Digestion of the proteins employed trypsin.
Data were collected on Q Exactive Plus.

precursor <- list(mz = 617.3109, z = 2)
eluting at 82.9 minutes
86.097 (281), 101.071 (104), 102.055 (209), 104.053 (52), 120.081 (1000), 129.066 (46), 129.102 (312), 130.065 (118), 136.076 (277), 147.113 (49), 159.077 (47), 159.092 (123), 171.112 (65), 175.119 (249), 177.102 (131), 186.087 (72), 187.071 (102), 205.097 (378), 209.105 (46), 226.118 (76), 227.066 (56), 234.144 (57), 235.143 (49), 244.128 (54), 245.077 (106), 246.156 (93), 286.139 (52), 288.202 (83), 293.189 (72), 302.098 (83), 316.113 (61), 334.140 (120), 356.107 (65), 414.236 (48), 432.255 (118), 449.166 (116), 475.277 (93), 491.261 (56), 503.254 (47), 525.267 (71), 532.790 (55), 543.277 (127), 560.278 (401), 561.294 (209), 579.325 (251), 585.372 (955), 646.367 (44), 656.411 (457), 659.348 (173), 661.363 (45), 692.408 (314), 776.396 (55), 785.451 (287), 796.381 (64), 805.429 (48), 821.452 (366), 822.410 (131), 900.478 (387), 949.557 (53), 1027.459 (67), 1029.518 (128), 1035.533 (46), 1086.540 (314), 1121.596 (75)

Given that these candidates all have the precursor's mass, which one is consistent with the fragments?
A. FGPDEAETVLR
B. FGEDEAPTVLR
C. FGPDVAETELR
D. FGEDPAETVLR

B fits best.

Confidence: 0.99
Assignments:
* 120.081 = imm(F)
* 585.372 = y5
* 656.411 = y6
* 900.478 = y8
* 205.097 = b2
* 1086.540 = y10
* 785.451 = y7
* 86.097 = imm(L/I)
* 175.119 = y1
* 102.055 = imm(E)
* 177.102 = a2
* 1029.518 = y9
* 334.140 = b3
* 449.166 = b4
* 245.077 = ED internal
* 187.071 = GE internal
* 302.098 = GED internal
* 288.202 = y2
* 293.189 = y5 2+
* 316.113 = DEA internal
* 227.066 = ED-H2O internal
* 159.077 = GE-CO internal